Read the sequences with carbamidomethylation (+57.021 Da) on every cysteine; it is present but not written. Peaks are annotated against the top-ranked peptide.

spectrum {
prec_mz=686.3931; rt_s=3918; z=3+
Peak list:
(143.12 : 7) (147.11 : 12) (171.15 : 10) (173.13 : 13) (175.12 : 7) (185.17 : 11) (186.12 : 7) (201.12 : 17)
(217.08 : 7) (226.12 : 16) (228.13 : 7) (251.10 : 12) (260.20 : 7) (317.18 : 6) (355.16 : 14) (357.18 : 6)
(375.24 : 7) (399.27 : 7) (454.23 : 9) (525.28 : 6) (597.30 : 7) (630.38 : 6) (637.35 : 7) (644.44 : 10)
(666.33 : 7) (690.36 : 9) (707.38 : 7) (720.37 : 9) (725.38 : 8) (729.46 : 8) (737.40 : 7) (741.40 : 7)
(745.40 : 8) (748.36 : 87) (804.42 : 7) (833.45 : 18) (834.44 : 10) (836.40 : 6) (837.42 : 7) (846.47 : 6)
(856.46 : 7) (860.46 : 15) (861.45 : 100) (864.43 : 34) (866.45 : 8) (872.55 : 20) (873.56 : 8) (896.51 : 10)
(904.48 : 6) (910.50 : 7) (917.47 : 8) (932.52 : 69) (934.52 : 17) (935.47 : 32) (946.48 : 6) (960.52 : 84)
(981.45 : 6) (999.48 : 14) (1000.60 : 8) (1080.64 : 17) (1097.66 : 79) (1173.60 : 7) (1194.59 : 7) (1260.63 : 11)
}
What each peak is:
ion	m/z
y1 +K	147.11
y2 +L	260.20
y6	644.44
y8 +EV	872.55
y9 +Q	1000.60
y10 +P	1097.66
b6	748.36
b7 +I	861.45
b8 +V	960.52
b12(2+)	707.38
y10-17	1080.64
b15-17(2+)	834.44
a6	720.37
a7	833.45
a8	932.52
int VT-28	173.13
int VT	201.12
int PQ	226.12
int PQE	355.16
int QEV	357.18
int VPQE	454.23
Rank 1: YIREGEIVPQEVTVALLK
Match confidence: 0.90
Mods: none; Formula: C94H157N23O28; Calculated monoisotopic mass: 2056.1568 Da; Matched intensity: 61%; Source protein: Uridylate kinase (URA6, Q59KZ3); Protein positions: 143-160; Species: Candida albicans; Residues whose order the peaks leave open: Y1-E6, E11-V12, T13-L16

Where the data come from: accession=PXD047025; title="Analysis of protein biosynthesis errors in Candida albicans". The sample derives from Candida albicans. The sample: strain: T0; genotype: wild type; material: cells; medium: YPD; time: exponential phase (OD 1.0-1.5). Digestion of the proteins employed trypsin. Data acquired on Q Exactive.